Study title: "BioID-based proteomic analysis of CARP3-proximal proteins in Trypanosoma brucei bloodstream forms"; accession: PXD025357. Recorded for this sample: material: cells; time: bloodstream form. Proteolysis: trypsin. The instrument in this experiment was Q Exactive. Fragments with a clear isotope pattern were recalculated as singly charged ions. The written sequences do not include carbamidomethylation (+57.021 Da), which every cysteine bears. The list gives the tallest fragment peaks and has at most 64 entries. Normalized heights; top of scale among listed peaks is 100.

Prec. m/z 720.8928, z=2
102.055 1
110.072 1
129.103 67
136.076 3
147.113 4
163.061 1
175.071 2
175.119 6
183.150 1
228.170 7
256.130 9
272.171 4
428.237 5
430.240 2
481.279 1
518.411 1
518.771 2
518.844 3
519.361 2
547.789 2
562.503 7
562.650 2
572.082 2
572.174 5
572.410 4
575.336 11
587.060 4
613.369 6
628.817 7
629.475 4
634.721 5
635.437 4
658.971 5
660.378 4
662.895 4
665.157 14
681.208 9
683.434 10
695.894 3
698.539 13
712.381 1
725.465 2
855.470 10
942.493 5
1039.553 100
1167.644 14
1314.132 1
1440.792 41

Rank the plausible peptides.
SSVKPSPAAVSPASR (prob. 99%)

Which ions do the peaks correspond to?
y11 1039.553, y12 1167.644, y9 855.470, b3-H2O 256.130, y1 175.119, y10 942.493, y9(2+) 428.237, b2 175.071, y4 430.240, p-NH3(2+) 712.381, b5-H2O 481.279

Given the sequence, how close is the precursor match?
Calculated m/z 720.8939 implies an error of -1.5 ppm.

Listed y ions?
y1, y4, y9, y10, y11 and y12.